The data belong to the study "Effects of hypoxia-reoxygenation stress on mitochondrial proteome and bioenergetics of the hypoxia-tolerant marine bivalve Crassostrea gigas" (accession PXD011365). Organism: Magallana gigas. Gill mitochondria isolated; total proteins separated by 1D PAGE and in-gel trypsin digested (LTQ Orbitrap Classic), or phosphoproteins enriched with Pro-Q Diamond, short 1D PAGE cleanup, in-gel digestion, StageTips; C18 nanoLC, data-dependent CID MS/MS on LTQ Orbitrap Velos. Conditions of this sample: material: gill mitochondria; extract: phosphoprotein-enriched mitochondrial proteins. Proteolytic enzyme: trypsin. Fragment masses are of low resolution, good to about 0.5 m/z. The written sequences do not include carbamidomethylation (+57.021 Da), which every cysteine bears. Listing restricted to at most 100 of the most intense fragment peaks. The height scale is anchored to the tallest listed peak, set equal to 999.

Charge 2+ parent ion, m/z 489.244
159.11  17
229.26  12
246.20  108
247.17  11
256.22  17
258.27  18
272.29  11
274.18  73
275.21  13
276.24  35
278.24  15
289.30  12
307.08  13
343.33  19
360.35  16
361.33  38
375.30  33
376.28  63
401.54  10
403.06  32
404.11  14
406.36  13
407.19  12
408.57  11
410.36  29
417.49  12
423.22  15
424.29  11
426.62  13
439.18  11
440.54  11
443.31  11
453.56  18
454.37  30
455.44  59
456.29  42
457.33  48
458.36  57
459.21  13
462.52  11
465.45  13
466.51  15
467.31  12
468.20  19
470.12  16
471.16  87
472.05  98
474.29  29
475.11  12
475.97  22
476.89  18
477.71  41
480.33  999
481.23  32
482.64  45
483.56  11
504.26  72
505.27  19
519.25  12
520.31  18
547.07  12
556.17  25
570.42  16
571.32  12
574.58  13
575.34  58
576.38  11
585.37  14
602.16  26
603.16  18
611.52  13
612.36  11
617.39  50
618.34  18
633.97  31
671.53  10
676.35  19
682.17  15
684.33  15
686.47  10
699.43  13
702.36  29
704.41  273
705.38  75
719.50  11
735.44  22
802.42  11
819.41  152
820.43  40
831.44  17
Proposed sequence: GTDESLVEK, 98%
Mods: none
Share of listed intensity explained: 59%
Cleavages seen: 5 of 8
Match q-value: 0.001
Neutral mass: 976.473 Da
Order not shown by the fragments: G1-T2, S5-L6, E8-K9
Fragment assignments:
a3+: 246.20
b3+: 274.18
y2+: 276.24
y3+: 375.30
b4+: 403.06
y7++: 410.36
y4-NH3+: 471.16
b5-H2O+: 472.05
parent-H2O++: 480.33
y5+: 575.34
y5+ isotope: 576.38
b7+: 702.36
y6+: 704.41
y6+ isotope: 705.38
y7+: 819.41
y7+ isotope: 820.43